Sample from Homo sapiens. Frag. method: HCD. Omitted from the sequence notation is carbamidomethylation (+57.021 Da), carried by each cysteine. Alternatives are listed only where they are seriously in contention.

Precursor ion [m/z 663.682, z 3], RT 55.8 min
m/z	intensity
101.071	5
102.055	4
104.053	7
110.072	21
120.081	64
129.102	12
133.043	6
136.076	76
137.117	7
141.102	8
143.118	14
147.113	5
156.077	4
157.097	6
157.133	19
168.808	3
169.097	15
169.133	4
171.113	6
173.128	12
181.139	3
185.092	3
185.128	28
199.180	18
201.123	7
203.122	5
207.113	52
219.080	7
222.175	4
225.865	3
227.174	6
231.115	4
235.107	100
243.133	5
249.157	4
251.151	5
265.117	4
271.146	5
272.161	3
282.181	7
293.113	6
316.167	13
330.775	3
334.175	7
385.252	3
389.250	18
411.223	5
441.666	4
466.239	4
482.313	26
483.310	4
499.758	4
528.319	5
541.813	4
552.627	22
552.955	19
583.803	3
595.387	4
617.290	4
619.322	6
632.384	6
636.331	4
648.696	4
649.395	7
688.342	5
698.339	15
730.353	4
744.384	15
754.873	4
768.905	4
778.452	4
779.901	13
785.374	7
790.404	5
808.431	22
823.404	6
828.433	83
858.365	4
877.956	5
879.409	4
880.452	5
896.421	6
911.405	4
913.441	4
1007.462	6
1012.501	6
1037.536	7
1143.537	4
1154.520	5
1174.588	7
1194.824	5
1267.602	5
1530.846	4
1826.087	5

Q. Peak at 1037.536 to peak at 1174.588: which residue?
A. Observed 137.052, residue mass 137.059, matched to histidine (H).

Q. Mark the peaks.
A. 389.250 -> y3 +KKN; 649.395 -> y5 +FL; 778.452 -> y6 +E; 1037.536 -> y8 +CV; 1174.588 -> y9 +H; 779.901 -> y13²⁺; 828.433 -> y14²⁺ +P; 877.956 -> y15²⁺ +V; 235.107 -> b2 +YA; 334.175 -> b3 +V; 744.384 -> b7; 632.384 -> y5-NH3; 316.167 -> b3-H2O; 207.113 -> a2; 141.102 -> internal-PA-CO; 143.118 -> internal-AV-CO; 157.133 -> internal-AL-CO; 169.097 -> internal-PA; 171.113 -> internal-AV; 185.128 -> internal-AL; 243.133 -> internal-LE; 282.181 -> internal-PAL; 411.223 -> internal-PALE; 102.055 -> immonium E; 110.072 -> immonium H; 120.081 -> immonium F; 133.043 -> immonium C(cam); 136.076 -> immonium Y

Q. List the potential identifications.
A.
  YAVPALEAHCVEFLKKN | 99%

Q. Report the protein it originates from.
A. BTB/POZ domain-containing protein 2 (BTBD2, Q9BX70), residues 200 to 216.

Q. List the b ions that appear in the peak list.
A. b2, b3 and b7.

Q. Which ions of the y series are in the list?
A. y3, y5, y6, y8, y9, y13, y14 and y15.

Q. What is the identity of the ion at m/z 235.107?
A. m/z 235.107 corresponds to b2, i.e. the first 2 residues (YA), charge 1+.